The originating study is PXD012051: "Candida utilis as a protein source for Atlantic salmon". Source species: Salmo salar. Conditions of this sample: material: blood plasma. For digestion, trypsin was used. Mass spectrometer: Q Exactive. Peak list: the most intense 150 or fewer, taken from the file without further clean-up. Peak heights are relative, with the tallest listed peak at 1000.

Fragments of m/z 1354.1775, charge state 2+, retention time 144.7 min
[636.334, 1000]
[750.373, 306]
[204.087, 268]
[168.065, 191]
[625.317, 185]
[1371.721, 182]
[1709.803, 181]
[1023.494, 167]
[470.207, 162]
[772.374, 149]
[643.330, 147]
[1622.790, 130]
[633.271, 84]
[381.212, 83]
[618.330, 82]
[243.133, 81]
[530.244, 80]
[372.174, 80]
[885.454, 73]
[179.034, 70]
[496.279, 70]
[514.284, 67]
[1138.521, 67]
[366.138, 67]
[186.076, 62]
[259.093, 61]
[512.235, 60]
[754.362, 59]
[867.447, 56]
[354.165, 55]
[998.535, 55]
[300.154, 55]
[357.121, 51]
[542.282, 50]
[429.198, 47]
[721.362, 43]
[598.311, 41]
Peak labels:
381.21 y3 +FSK
636.33 y6 +PGT
750.37 y7 +N
1023.49 y9 +C[Carbamidomethyl]L
1138.52 y10 +D
1622.79 y15
1709.80 y16 +S
514.28 b5
643.33 b6 +E
885.45 b8 +LE
998.54 b9 +I
618.33 y6-H2O
496.28 b5-H2O
625.32 b6-H2O
867.45 b8-H2O
243.13 internal-LE
259.09 internal-EE
300.15 internal-GLE
354.17 internal-LEE-H2O
372.17 internal-LEE
429.20 internal-GLEE
Top candidate: LTGLEELEISGNSLLDC[Carbamidomethyl]LNPGTFSK
Reliability: highly likely, 90%
Calculated mass: 2706.3422 Da
Error: -0.7 ppm
Share of listed intensity explained: 65%
Source protein: Carboxypeptidase N subunit 2 (zgc:153913, A0A1S3QZ02)
Residues: 101-125
Precursor neutral mass: 2706.340 Da
Stretches of unproven order: L1-E5, L7-E8, G11-L15, C17-L18, P20-T22, F23-K25